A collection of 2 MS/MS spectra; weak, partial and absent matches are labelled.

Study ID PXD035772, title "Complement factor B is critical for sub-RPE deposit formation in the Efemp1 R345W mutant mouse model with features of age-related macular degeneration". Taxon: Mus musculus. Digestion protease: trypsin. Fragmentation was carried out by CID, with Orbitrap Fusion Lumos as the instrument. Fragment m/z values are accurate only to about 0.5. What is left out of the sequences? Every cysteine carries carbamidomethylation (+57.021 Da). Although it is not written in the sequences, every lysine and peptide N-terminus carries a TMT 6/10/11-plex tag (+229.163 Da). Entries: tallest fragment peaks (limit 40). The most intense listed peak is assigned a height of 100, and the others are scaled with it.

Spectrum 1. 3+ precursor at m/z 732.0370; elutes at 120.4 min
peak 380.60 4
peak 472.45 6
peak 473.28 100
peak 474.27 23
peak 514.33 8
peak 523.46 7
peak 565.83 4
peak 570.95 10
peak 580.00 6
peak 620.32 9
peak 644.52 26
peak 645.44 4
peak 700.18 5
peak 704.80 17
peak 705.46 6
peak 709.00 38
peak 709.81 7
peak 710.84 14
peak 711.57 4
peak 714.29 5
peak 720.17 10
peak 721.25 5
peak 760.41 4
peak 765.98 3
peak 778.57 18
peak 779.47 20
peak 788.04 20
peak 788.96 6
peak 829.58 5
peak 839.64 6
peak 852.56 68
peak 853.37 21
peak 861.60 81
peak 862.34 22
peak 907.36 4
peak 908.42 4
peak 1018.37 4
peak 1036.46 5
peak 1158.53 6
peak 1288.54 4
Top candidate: LMHM[Oxidation]ADTIEEGTM[Oxidation]PK
ID confidence: medium
Other candidates: LM[Oxidation]HMADTIEEGTM[Oxidation]PK, very low
Positional isomers that this scan does not fully resolve.
Matched peaks for the first candidate: 473.28 (y2); 861.60 (b13^2+); 852.56 (b13-H2O^2+ or y13-NH3^2+); 709.00 (b10^2+); 644.52 (b9^2+); 788.04 (b12^2+); 570.95 (b8-H2O^2+); 620.32 (y3); 514.33 (b7-H2O^2+); 523.46 (b7^2+); 580.00 (b8^2+); 1158.53 (b8); 1036.46 (y7); 907.36 (y6); 760.41 (y5-H2O)

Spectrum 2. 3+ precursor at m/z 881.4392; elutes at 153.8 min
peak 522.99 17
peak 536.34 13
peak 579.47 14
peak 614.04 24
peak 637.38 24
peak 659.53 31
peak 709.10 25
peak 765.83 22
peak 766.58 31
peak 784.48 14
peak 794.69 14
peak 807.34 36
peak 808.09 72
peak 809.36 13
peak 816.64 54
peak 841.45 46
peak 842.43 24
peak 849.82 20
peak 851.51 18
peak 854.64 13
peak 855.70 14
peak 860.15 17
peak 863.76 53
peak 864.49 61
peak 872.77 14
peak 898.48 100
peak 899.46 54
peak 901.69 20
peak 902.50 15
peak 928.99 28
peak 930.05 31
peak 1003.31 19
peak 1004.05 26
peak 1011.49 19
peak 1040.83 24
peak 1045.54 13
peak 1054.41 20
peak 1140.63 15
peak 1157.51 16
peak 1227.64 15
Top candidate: QHNCQFLCVNTIGGFTCK
ID confidence: low
Other candidates: QHNCQFLCVNTLGGFTCK, low
The I/L forms fit the peaks equally well.
Matched peaks for the first candidate: 898.48 (y6); 899.46 (y6 13C); 816.64 (b11^2+); 841.45 (y5); 807.34 (b11-H2O^2+); 930.05 (b14^2+); 659.53 (b8^2+); 709.10 (b9^2+); 637.38 (y3); 842.43 (y5 13C); 614.04 (y9^2+); 765.83 (b10^2+); 901.69 (b13^2+); 1054.41 (b16^2+); 1011.49 (y7); 522.99 (b6^2+); 1157.51 (b7); 1140.63 (b7-NH3); 579.47 (b7^2+); 784.48 (y4); 536.34 (y2)